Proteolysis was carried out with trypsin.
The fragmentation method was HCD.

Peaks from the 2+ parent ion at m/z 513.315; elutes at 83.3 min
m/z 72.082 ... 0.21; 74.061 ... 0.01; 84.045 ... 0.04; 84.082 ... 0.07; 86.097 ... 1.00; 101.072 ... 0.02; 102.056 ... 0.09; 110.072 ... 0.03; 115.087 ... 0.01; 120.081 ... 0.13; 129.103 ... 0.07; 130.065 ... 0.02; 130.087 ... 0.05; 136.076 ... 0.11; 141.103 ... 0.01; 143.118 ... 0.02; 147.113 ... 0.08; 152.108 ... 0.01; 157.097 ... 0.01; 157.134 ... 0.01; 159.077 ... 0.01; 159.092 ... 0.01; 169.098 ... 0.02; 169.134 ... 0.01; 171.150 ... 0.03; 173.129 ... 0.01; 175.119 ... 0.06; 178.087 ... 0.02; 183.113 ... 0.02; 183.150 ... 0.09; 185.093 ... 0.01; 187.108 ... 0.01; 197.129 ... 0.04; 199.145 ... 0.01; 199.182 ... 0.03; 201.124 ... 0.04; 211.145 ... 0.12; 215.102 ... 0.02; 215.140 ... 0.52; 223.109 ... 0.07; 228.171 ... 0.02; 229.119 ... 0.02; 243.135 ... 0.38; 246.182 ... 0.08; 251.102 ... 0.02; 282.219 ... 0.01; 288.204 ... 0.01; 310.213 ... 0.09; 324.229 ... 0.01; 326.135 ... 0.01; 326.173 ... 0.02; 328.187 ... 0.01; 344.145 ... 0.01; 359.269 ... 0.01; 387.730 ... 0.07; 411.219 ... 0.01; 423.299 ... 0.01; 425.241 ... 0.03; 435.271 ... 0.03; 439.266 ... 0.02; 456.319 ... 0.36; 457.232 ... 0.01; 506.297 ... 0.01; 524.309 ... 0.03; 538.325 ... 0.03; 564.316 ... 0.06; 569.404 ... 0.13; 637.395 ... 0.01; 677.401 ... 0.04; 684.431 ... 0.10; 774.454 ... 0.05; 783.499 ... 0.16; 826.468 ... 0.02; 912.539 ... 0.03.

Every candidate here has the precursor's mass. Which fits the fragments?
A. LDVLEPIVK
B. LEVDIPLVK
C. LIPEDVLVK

Candidate B. Matched b and y ions by option: 7 for A, 10 for B and 5 for C.

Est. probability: 99%
Matched peaks:
147.113 → y1
246.182 → y2
359.269 → y3
456.319 → y4
569.404 → y5
684.431 → y6
783.499 → y7
912.539 → y8
243.135 → b2
457.232 → b4
129.103 → y1-18
130.087 → y1-17
228.171 → y2-18
215.140 → a2
183.150 → internal-IP-28
187.108 → internal-VD-28
201.124 → internal-EV-28
211.145 → internal-IP
215.102 → internal-VD
229.119 → internal-EV
310.213 → internal-PLV
324.229 → internal-IPL
326.135 → internal-EVD-18
326.173 → internal-DIP
328.187 → internal-VDI
344.145 → internal-EVD
423.299 → internal-IPLV
425.241 → internal-VDIP
72.082 → imm V
84.045 → imm E-18
84.082 → imm K-17
86.097 → imm L/I
102.056 → imm E